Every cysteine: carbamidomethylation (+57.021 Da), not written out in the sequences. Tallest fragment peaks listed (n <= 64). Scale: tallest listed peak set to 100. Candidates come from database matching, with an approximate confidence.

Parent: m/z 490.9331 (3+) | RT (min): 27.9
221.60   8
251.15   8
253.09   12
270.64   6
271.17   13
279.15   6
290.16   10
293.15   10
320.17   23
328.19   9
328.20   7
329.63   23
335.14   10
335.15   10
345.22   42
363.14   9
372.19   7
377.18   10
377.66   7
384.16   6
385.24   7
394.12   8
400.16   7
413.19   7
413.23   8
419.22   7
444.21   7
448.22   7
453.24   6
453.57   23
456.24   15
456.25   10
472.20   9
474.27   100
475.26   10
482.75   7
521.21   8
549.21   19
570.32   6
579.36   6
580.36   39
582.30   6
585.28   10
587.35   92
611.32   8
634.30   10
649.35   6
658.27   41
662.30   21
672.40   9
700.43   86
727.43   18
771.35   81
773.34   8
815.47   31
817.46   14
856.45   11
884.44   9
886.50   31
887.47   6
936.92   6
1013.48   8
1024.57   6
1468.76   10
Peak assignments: 345.22 (y3 +GIR), 474.27 (y4 +E), 587.35 (y5 +L), 700.43 (y6 +L), 815.47 (y7 +D), 886.50 (y8 +A), 453.24 (y12^3), 251.15 (b2 +LH), 320.17 (b3 +S(-h2o)), 585.28 (b5 +QH), 293.15 (b5^2), 771.35 (b7 +AD), 884.44 (b8 +L), 271.17 (y2-NH3), 328.20 (y3-NH3), 456.25 (y4-H2O), 570.32 (y5-NH3), 377.18 (b7-H2O^2), 377.66 (b7-NH3^2), 335.15 (int. HS(-h2o)Q), 472.20 (int. HS(-h2o)QH)
Candidates:
  LHS(-h2o)QHADLLEGIR	0.90
Formula: C64H103N21O19
Calculated monoisotopic mass: 1469.7739 Da
Precursor mass error: +2.4 ppm
Intensity explained: 56%
Backbone bonds with an ion: 9 of 12
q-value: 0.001
Source protein: ATP synthase subunit alpha (atpA, B8H5I2)
Organism: Caulobacter vibrioides
Observed mass: 1469.777 Da
Residues the ladder does not order: Q4-H5, G11-R13

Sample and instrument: The biological material was derived from Caulobacter vibrioides NA1000. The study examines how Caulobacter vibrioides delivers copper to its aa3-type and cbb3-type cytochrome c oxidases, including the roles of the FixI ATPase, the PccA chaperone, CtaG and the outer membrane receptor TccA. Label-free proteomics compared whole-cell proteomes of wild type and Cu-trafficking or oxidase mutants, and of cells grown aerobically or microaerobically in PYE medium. Digestion was done with trypsin. Mass spectrometer used: timsTOF Pro.